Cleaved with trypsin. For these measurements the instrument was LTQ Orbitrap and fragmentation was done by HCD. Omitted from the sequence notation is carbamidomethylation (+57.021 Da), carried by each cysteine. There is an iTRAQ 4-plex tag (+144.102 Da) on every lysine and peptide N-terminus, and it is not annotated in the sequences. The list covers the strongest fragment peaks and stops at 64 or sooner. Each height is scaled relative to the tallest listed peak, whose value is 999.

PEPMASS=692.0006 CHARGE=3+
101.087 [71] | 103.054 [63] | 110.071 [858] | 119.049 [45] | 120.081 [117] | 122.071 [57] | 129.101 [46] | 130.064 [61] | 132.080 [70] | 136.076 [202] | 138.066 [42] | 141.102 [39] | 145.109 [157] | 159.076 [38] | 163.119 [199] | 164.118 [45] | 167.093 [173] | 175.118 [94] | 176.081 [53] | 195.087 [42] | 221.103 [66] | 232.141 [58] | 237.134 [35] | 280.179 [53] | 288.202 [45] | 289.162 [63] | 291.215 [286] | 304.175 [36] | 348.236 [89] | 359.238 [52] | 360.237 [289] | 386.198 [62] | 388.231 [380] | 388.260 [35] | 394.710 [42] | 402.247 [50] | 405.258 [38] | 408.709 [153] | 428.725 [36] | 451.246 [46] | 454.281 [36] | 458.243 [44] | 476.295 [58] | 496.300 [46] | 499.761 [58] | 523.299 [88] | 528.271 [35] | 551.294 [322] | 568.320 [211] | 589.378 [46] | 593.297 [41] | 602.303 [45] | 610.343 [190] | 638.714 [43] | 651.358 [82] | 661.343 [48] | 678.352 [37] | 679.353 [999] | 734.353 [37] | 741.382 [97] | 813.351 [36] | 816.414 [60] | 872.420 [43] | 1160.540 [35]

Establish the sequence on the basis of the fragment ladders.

The precursor appears at m/z 692.0006 with charge 3+; its neutral mass is 2072.980 Da.

From the C-terminus, the y series, with water plus one proton (19.018) as its origin:
y1 175.118: +156.100 = R
y2 288.202: +113.084 = L/I
y3 359.238: +71.036 = A
y4 496.300: +137.062 = H
y? 610.343: +114.043 = a gap consistent with N, or G + G
y? 741.382: +131.039 = M
y? 872.420: +131.038 = M
How far from the last y ion to MH+? 1201.57 = a stretch of undetermined residues

b series, N-terminal end first, starting from the mass of a proton (1.007):
b1 232.141: +231.134 = S with the terminal +144.10
b2 289.162: +57.021 = G
b3 388.231: +99.069 = V
b4 551.294: +163.063 = Y
b5 679.353: +128.059 = Q
b6 816.414: +137.061 = H

Between the cleavages of b 816.414 and y 872.420, by the precursor mass: 386.16 = a stretch of undetermined residues

From these steps alone: SGVYQH<386.16>MM<114.043>HALR. Any L could be I.

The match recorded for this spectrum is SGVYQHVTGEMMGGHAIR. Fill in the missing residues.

386.16 Da is VTGE, whose residues add up to 386.180.
114.043 Da is GG, whose residues add up to 114.043.
Peptide mass: 2073.001 Da (calculated).

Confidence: confident
Matched peaks: [(110.071, "immonium H"), (136.076, "immonium Y"), (145.109, "cleaved tag"), (159.076, "internal-TG"), (167.093, "internal-GH-CO"), (175.118, "y1"), (195.087, "internal-GH"), (232.141, "b1"), (237.134, "internal-HV"), (288.202, "y2"), (289.162, "b2"), (359.238, "y3"), (360.237, "a3"), (388.231, "b3"), (408.709, "b6++"), (458.243, "b7++"), (496.300, "y4"), (499.761, "b8-H2O++"), (523.299, "a4"), (528.271, "b9-H2O++"), (551.294, "b4"), (610.343, "y6"), (651.358, "a5"), (661.343, "b5-H2O"), (679.353, "b5"), (741.382, "y7"), (816.414, "b6"), (872.420, "y8")]